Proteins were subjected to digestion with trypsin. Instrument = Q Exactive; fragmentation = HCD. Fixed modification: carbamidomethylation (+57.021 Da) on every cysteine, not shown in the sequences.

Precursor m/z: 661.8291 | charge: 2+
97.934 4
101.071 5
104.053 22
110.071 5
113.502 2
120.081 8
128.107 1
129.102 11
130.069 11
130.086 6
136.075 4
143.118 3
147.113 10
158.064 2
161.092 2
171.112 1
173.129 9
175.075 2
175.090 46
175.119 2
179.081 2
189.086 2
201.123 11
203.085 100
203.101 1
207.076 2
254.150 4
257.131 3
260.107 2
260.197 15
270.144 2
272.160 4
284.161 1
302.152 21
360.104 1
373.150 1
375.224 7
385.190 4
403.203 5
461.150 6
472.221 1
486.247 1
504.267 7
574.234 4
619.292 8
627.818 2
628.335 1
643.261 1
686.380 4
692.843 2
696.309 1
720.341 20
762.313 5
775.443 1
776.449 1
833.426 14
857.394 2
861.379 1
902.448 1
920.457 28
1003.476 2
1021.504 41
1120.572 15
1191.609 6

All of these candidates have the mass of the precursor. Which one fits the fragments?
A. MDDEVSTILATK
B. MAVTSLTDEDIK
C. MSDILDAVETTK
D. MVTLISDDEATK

Selected: B, MAVTSLTDEDIK. Number of matched b and y ions: 2 for A, 14 for B, 2 for C and 2 for D.

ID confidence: 0.99
Peak assignments: 104.053 = M immonium; 129.102 = y1-H2O+; 130.086 = y1-NH3+; 143.118 = int. AV-CO; 147.113 = y1+; 161.092 = int. TS-CO; 171.112 = int. AV; 173.129 = int. VT-CO; 175.090 = a2+; 189.086 = int. TS; 201.123 = int. VT; 203.085 = b2+; 254.150 = int. AVT-H2O; 260.197 = y2+; 272.160 = int. AVT; 302.152 = b3+; 360.104 = int. DED; 375.224 = y3+; 385.190 = b4-H2O+; 403.203 = b4+; 461.150 = int. TDED; 472.221 = b5-H2O+; 504.267 = y4+; 619.292 = y5+; 720.341 = y6+; 833.426 = y7+; 902.448 = y8-H2O+; 920.457 = y8+; 1021.504 = y9+; 1120.572 = y10+; 1191.609 = y11+